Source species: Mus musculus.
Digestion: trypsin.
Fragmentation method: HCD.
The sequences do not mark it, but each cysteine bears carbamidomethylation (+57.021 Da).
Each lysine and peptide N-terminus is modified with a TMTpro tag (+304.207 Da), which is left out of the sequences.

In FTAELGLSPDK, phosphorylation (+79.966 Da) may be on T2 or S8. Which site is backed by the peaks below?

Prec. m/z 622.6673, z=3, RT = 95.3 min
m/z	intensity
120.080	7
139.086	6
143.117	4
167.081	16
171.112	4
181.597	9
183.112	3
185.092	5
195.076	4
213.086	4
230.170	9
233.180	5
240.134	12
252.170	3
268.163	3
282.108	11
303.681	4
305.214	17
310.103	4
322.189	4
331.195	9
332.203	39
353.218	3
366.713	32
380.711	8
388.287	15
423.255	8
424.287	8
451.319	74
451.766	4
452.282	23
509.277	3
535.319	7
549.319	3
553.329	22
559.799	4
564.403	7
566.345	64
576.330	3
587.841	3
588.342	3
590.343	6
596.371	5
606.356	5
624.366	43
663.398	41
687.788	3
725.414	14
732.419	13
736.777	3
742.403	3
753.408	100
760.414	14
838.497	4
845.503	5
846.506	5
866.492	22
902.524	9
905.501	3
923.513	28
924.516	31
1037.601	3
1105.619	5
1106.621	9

S8 bears the modification, and the peptide is FTAELGLS(+79.97)PDK. The evidence from b3 at 624.366, b4 at 753.408 and b6 at 923.513 fits S8 and not T2.

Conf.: almost certain, 99%
Identified fragments: 120.080 -> F immonium | 143.117 -> LG-CO internal | 171.112 -> LG internal | 185.092 -> PD-CO internal | 213.086 -> PD internal | 305.214 -> intact tag | 332.203 -> y3^2 | 366.713 -> y4-H3PO4^2 | 423.255 -> y5-H3PO4^2 | 424.287 -> a1 | 451.319 -> y1 | 451.766 -> y6-H3PO4^2 | 452.282 -> b1 | 535.319 -> b2-H2O | 549.319 -> y2-NH3 | 553.329 -> b2 | 566.345 -> y2 | 596.371 -> a3 | 606.356 -> b3-H2O | 624.366 -> b3 | 663.398 -> y3 | 725.414 -> a4 | 732.419 -> y4-H3PO4 | 753.408 -> b4 | 838.497 -> a5 | 845.503 -> y5-H3PO4 | 846.506 -> y5-H3PO4 iso1 | 866.492 -> b5 | 902.524 -> y6-H3PO4 | 905.501 -> b6-H2O | 923.513 -> b6 | 924.516 -> b6 iso1 | 1105.619 -> b8-H3PO4